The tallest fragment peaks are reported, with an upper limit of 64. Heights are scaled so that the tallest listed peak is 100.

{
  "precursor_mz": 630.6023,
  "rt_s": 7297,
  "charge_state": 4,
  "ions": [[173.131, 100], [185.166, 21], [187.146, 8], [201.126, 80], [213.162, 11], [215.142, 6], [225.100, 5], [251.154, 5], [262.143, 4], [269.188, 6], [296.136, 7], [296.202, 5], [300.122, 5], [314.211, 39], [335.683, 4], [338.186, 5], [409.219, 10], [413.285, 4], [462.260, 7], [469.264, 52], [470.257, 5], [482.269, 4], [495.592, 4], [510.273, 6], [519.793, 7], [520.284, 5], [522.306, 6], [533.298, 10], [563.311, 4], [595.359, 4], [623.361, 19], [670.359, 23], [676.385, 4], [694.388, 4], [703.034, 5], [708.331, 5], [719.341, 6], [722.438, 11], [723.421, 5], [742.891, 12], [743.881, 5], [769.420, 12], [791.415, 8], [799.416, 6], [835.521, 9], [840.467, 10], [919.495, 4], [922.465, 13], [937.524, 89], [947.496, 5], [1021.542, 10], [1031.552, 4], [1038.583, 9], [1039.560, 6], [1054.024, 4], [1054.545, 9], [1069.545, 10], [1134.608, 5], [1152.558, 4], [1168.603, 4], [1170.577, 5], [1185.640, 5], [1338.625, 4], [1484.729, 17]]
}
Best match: SLLVTLASHLPSDFTPAVHASLDK
Probability correct: 0.99
Elemental formula: C114H183N29O35
Calculated mass: 2518.3431 Da
Backbone bonds with an ion: 14 of 23
Protein match: Hemoglobin subunit alpha (HBA, P01966)
Residues: 105-128
Organism: Bos taurus
Measured neutral mass: 2518.380 Da
Residues the ladder does not order: S1-L2, T5-H9, P11-D13, S21-L22, D23-K24
Ions assigned: 173.131 = a2, 937.524 = y9, 201.126 = b2, 469.264 = y9^2, 314.211 = b3, 670.359 = y6, 185.166 = LV-CO internal, 769.420 = y7, 213.162 = LV internal, 533.298 = y5, 1021.542 = y10-NH3, 840.467 = y8, 187.146 = TL-CO internal, 462.260 = y4, 519.793 = y10^2, 296.136 = ASH internal, 215.142 = TL internal, 799.416 = y15^2, 338.186 = SHL internal, 225.100 = SH internal, 300.122 = PSD internal, 251.154 = HL internal, 296.202 = b3-H2O, 703.034 = y20^3, 1185.640 = y11, 1168.603 = y11-NH3, 262.143 = y2, 335.683 = y6^2, 495.592 = y14^3, 413.285 = b4

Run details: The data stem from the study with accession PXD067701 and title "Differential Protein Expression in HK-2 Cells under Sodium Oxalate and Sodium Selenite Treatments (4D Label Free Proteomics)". The material is from Homo sapiens. Conditions of this sample: strain: HK-2; material: cells; treatment: sodium oxalate. Enzyme: trypsin. MS instrument: Q Exactive | fragmentation: HCD.